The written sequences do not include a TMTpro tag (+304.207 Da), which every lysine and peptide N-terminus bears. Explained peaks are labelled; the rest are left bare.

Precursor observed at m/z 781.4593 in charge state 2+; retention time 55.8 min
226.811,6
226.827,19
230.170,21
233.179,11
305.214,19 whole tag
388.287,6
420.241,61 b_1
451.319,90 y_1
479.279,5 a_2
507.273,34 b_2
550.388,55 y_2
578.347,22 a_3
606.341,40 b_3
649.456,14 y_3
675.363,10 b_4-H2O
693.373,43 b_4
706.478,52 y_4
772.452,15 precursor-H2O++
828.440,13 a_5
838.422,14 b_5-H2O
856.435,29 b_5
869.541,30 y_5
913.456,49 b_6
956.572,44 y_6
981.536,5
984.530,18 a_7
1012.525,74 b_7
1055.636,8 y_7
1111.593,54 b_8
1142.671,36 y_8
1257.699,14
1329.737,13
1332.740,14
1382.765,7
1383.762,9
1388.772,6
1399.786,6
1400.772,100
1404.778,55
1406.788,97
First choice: DSVSYGVVK
Assignment confidence: 99%
Also possible: -
Formula: C58[13C]14H118N12[15N]4O21
Precursor error: +2.0 ppm
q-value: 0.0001

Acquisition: The digesting enzyme was trypsin. Data were collected on Orbitrap Fusion Lumos.